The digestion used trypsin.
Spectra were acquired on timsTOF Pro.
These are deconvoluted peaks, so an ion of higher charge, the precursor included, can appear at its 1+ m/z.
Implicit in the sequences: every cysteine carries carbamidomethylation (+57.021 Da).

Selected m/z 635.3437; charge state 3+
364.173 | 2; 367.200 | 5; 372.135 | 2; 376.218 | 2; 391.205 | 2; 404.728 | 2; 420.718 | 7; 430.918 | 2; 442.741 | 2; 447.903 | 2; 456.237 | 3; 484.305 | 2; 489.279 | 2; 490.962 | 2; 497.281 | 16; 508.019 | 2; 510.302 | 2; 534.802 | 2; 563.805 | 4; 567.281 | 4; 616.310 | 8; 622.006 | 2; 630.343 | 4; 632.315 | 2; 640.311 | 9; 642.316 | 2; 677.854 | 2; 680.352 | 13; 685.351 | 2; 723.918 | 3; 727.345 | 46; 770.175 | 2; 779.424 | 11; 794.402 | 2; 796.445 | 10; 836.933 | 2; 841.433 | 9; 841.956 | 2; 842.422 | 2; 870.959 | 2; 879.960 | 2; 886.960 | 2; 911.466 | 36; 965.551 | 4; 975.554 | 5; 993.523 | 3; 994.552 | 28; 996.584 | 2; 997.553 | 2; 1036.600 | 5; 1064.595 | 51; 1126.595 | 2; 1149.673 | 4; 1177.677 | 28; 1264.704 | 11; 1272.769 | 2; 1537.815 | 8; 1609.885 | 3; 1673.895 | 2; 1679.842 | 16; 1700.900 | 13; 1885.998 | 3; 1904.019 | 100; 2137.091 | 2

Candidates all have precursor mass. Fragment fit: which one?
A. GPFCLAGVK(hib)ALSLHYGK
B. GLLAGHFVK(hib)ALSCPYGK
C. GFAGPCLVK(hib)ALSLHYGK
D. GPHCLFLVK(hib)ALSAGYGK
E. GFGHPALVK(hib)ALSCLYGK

Answer: E, GFGHPALVK(hib)ALSCLYGK. How many b and y ions match? 3 for A, 3 for B, 3 for C, 3 for D and 15 for E.

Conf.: 90%
What each peak is: 1904.02 is p | 1064.60 is b10 | 727.35 is y6 | 911.47 is y8 | 1177.68 is b11 | 497.28 is b9^2 | 1700.90 is b15 | 680.35 is b7 | 779.42 is b8 | 1264.70 is b12 | 640.31 is y5 | 1537.82 is b14 | 420.72 is y7^2 | 975.55 is b9-H2O | 1036.60 is a10 | 367.20 is y3 | 1149.67 is a11 | 456.24 is y8^2 | 842.42 is b15-NH3^2 | 364.17 is y6^2